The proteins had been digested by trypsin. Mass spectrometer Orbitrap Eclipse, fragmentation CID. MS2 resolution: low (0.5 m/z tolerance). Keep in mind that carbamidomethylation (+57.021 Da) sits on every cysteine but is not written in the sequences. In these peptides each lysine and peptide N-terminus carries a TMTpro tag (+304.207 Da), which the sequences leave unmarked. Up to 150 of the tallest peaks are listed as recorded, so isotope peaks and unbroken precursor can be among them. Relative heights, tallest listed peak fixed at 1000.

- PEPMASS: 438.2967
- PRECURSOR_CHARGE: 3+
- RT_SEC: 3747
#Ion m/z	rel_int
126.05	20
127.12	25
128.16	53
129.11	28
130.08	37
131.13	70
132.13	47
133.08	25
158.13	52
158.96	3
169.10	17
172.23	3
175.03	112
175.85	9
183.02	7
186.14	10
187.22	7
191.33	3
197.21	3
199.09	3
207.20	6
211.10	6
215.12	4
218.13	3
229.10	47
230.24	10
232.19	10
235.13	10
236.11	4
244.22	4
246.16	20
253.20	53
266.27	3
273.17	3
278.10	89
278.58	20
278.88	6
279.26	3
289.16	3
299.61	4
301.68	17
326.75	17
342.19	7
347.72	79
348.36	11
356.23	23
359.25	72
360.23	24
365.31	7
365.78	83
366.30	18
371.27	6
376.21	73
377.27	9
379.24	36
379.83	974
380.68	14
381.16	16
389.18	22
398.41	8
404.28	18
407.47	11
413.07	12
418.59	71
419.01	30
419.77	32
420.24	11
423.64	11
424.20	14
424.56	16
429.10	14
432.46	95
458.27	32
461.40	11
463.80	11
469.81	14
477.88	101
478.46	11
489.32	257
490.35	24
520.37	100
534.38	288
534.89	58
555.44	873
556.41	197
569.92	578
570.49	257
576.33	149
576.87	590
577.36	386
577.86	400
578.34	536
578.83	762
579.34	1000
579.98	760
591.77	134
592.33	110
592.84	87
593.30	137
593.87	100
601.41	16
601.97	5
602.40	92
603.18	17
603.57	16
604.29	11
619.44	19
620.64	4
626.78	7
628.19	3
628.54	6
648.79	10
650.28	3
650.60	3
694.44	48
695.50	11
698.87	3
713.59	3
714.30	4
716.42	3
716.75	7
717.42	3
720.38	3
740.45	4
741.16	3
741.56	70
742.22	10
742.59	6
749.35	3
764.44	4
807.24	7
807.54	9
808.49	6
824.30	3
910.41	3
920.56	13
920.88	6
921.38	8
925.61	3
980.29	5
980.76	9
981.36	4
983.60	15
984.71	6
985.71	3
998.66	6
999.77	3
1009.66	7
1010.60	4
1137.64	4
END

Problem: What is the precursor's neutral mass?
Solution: Mass (neutral) 1311.868 Da, computed as (m/z − 1.00728) × 3.

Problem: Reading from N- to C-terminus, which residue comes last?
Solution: Arginine, symbol R.

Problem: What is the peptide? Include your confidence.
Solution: {"ALLRPVIAR": "95%"}

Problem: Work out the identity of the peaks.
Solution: y1-NH3 at 158.13, y1 at 175.03, y2-NH3 at 229.10, y5 2+ at 278.10, y6 2+ at 356.23, y3 at 359.25, y3 iso1 at 360.23, b1 at 376.21, b1 iso1 at 377.27, b4 2+ at 379.83, prec-H2O 3+ at 432.46, y4 at 458.27, b6 2+ at 477.88, b2 at 489.32, b2 iso1 at 490.35, b7 2+ at 534.38, y5 at 555.44, y5 iso1 at 556.41, b8 2+ at 569.92, b3 at 602.40, y6-NH3 at 694.44, y6-NH3 iso1 at 695.50, b4-NH3 at 741.56